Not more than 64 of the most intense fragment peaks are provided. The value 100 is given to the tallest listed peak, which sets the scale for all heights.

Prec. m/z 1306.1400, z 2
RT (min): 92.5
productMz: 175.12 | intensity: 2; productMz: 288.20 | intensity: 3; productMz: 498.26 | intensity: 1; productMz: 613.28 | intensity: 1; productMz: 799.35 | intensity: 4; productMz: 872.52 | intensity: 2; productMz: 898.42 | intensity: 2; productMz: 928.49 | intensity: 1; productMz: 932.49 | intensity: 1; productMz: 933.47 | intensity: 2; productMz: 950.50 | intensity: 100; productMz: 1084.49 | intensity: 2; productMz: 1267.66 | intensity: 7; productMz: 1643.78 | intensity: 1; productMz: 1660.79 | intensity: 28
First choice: [Carbamyl]-GRHC[Carbamidomethyl]GALRVLNSYWVGEDSTYK (confidence 0.90)
Modifications: carbamylation on the N-terminus and carbamidomethylation on C4
Calculated monoisotopic mass: 2610.2398 Da
Precursor error: +9.8 ppm
Backbone bonds with an ion: 6 of 21
Species: Homo sapiens
Observed mass: 2610.265 Da
Order taken from the database: G1-R8, V9-Y13, G16-E17, S19-K22
What each peak is: 1660.79 is y14, 799.35 is y7, 898.42 is y8, 1084.49 is y9, 1643.78 is y14-NH3, 498.26 is y4, 613.28 is y5

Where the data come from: Species of origin: Homo sapiens. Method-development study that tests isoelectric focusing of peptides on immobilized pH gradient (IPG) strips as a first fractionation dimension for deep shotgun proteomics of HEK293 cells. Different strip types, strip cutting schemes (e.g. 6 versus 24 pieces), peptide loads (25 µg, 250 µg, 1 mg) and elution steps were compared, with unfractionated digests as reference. Recorded for this sample: run type: fraction series; strain: HEK293; material: cells; dose: 250 µg peptide; fraction: 03. MS2 fragmentation method: HCD.